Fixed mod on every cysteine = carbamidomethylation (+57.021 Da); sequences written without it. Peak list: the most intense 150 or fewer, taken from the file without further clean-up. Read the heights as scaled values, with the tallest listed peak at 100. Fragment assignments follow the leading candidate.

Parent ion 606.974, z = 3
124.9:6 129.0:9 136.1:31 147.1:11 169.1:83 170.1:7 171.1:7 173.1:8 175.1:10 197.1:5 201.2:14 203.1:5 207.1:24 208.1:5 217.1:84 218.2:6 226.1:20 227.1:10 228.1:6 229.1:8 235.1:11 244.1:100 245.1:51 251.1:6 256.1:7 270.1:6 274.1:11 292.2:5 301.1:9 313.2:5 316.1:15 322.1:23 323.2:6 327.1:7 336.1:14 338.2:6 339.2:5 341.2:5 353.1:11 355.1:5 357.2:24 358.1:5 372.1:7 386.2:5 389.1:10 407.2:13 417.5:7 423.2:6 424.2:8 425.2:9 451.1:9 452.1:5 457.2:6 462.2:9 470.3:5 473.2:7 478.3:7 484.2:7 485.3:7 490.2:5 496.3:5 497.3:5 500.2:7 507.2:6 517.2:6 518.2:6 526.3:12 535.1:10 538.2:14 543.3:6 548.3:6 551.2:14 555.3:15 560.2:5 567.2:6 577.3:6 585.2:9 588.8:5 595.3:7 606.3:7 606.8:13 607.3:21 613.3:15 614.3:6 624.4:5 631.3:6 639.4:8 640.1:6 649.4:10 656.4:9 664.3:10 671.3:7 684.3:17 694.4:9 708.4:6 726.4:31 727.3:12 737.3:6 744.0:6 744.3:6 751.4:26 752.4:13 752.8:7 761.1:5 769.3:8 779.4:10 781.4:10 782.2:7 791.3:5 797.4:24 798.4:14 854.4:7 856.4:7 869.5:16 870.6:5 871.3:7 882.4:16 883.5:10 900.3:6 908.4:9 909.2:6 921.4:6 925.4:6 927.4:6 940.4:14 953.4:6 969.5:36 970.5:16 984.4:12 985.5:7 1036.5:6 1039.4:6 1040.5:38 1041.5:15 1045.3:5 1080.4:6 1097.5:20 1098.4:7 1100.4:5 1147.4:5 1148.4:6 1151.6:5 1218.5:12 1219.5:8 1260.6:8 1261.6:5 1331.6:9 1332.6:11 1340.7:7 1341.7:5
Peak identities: 129.0 [y1-H2O], 136.1 [imm. Y], 147.1 [y1], 217.1 [a2], 226.1 [y2-H2O], 244.1 [y2], 316.1 [b3], 357.2 [y3], 358.1 [y3 M+1], 470.3 [y4], 585.2 [y11++], 694.4 [y6], 781.4 [y7], 882.4 [y8], 883.5 [y8 M+1], 969.5 [y9], 970.5 [y9 M+1], 1040.5 [y10], 1041.5 [y10 M+1], 1340.7 [y13], 1341.7 [y13 M+1]
Putative peptide: IMAYGDQASTSSHLIPK
Confidence: almost certain
PTMs: none; Molecular formula: C79H127N21O26S; Monoisotopic mass: 1817.8982 Da; Explained intensity: 28%; Backbone bonds with an ion: 12 of 16; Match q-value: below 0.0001; From protein: Phosphonate ABC transporter, periplasmic phosphonate-binding protein (Tery_0366, Q119I9); Species: Trichodesmium erythraeum

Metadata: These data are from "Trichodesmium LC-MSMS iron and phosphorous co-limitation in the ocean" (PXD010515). The sample under study is from Trichodesmium erythraeum IMS101. Sample details: strain: IMS101. Digestion enzyme: trypsin. Measured on Orbitrap Fusion. Fragment m/z values are accurate only to about 0.5.